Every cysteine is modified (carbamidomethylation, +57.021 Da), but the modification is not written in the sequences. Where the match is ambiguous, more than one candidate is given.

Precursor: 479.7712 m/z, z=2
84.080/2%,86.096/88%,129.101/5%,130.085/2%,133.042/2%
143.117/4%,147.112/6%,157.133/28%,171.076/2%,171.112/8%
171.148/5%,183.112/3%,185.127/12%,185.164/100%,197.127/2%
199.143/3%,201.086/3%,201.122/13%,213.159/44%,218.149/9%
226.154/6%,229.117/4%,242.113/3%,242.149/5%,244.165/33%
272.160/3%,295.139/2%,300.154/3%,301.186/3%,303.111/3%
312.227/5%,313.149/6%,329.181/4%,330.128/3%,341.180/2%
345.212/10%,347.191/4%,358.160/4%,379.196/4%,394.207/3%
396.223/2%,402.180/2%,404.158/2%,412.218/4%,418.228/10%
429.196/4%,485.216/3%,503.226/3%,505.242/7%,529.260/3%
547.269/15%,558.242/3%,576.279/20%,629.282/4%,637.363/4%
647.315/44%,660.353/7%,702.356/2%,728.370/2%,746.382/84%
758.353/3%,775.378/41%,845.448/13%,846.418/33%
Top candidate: IVVAACTPK (near certain, 99%)
PTMs: only the fixed ones
Chemical formula: C42H75N11O12S
Error: -4.1 ppm
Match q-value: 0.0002
Protein: H(2)/formate:CoB-CoM heterodisulfide,ferredoxin reductase subunit A (hdrA, Q6LWL2)
Observed mass: 957.528 Da
Marked peaks: imm. K-NH3 (84.080), imm. L/I (86.096), y1-H2O (129.101), y1-NH3 (130.085), imm. C(cam) (133.042), int(VA-CO) (143.117), y1 (147.112), int(VA) (171.112), int(VV-CO) (171.148), a2 (185.164), int(VV) (199.143), b2 (213.159), y2-H2O (226.154), int(VAA) (242.149), y2 (244.165), int(AAC) (303.111), b3 (312.227), y3 (345.212), int(VAAC) (402.180), int(AACT) (404.158), y4 (505.242), y5 (576.279), y6 (647.315), y7-H2O (728.370), y7 (746.382), y8 (845.448)

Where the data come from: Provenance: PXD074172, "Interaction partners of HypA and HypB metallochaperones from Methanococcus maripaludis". organism=Methanococcus maripaludis. Digest: trypsin. Mass spectrometer: Orbitrap Fusion Lumos.